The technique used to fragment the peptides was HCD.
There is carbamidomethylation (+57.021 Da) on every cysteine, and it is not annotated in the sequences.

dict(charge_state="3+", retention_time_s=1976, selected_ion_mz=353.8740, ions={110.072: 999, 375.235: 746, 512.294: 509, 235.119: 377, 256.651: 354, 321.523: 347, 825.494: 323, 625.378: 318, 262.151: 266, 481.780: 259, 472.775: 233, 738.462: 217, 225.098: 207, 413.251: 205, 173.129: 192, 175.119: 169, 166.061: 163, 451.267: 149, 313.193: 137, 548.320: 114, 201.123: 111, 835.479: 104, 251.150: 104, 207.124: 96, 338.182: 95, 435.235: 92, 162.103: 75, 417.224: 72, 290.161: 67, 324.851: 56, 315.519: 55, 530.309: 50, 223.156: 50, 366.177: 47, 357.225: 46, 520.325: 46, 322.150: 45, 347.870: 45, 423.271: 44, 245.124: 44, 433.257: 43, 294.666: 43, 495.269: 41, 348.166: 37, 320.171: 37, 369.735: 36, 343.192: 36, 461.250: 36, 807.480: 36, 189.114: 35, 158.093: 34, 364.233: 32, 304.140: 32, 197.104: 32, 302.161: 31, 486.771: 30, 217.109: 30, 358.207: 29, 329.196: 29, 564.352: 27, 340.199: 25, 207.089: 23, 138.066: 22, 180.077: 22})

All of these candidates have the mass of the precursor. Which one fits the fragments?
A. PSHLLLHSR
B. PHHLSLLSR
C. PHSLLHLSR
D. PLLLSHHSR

C, peptide PHSLLHLSR. Matched fragment ions of the b and y series: 12 for A, 8 for B, 17 for C and 3 for D.

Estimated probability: 99%
Peak identities:
ion	m/z
immonium H	110.07
y3	375.24
y4	512.29
b2	235.12
y4 2+	256.65
y8 3+	321.52
y7	825.49
y5	625.38
y2	262.15
y8 2+	481.78
y8-H2O 2+	472.78
y6	738.46
internal-HS	225.10
y7 2+	413.25
internal-SL-CO	173.13
y1	175.12
internal-HSLL	451.27
y5 2+	313.19
b5	548.32
internal-SL	201.12
internal-LH	251.15
a2	207.12
internal-HSL	338.18
b4	435.24
b4-H2O	417.22
b5-H2O	530.31
internal-LH-CO	223.16
y3-H2O	357.23
a5	520.33
b3	322.15
prec-H2O 3+	347.87
y2-NH3	245.12
y4-NH3	495.27
internal-HSL-H2O	320.17
y6 2+	369.74
b6 2+	343.19
y7-H2O	807.48
y1-NH3	158.09
internal-LLH	364.23
b3-H2O	304.14
internal-HS-CO	197.10
b2-H2O	217.11
y3-NH3	358.21
internal-HS-H2O	207.09